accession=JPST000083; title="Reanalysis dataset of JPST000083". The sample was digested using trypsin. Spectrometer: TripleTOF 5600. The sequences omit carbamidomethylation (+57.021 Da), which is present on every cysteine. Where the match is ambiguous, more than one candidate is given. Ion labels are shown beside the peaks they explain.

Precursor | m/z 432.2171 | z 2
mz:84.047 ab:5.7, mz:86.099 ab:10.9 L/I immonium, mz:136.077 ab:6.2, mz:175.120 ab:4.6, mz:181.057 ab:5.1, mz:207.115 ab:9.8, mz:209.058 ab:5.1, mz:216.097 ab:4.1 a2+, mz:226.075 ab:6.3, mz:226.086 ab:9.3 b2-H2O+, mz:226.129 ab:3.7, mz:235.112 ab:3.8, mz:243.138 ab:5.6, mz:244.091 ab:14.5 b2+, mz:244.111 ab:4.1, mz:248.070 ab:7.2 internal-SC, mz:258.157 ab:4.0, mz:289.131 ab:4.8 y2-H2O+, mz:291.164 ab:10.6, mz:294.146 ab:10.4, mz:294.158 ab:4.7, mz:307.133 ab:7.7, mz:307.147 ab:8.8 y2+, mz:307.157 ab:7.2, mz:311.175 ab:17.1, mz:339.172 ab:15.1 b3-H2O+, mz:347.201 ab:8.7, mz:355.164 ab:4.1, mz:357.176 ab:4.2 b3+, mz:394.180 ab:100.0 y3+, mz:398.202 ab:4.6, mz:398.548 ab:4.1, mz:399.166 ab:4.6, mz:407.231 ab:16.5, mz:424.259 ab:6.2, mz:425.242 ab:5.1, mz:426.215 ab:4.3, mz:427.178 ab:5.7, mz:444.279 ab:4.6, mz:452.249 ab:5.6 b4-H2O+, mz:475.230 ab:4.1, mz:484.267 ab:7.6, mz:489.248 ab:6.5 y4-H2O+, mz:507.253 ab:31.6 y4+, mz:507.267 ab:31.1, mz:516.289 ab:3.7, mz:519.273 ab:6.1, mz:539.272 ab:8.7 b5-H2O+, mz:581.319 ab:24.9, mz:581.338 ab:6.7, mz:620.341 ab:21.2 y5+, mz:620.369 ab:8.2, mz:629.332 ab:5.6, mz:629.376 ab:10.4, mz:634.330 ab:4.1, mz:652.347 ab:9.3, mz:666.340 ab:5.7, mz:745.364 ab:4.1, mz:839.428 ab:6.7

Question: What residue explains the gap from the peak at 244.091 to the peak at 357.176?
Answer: The difference is 113.085, which corresponds to leucine or isoleucine (L/I), residue mass 113.084.

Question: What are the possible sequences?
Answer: ENLLSCK
Match confidence: 85%
Lower-ranked matches: anything else 15%

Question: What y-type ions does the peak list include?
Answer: y2, y3, y4 and y5.

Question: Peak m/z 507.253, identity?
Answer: m/z 507.253 is y4+: the last 4 residues (LSCK), charge 1+.

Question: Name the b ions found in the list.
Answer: b2 and b3.